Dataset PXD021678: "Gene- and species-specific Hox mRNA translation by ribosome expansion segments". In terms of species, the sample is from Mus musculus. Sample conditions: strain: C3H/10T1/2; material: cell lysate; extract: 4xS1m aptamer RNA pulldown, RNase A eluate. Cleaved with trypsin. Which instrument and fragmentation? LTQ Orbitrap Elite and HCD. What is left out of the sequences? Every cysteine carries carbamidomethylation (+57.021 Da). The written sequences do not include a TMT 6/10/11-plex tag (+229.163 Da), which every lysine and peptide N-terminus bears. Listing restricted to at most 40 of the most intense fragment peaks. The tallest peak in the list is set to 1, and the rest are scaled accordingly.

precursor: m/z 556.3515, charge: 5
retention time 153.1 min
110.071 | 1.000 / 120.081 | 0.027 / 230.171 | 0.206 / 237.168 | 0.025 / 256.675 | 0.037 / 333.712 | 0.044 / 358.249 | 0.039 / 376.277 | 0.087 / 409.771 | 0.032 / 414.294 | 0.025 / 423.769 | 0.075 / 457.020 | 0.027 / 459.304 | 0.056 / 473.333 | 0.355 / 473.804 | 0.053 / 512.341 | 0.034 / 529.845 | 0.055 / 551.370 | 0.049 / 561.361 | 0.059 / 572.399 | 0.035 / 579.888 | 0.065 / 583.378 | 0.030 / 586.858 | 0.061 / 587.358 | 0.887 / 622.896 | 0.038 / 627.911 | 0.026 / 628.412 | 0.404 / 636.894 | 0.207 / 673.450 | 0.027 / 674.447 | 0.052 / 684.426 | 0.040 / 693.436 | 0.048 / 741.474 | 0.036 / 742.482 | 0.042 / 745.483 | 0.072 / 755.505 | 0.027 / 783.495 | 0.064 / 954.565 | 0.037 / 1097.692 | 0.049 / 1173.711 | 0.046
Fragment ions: immonium H 110.071, intact tag 230.171, y2^2+ 237.168, b2^2+ 358.249, y1 376.277, b3^2+ 423.769, y2 473.333, int(PGK) 512.341, b5^2+ 529.845, y6^2+ 551.370, y3 572.399, y7^2+ 579.888, int(PGKA) 583.378, b6^2+ 587.358, y8^2+ 628.412, b7^2+ 636.894, y4 673.450, b8-H2O^2+ 684.426, b8^2+ 693.436, int(PGKATV) 783.495, b6 1173.711
Proposed sequence: KQMVIDVLHPGKATVPK
Posterior probability: 0.99
Mods: only the fixed ones
Calculated mass: 2776.7173 Da
Intensity explained: 83%
Bonds covered: 13 of 16
Measured neutral mass: 2776.721 Da
Stretches of unproven order: K1-Q2, V4-I5, K12-A13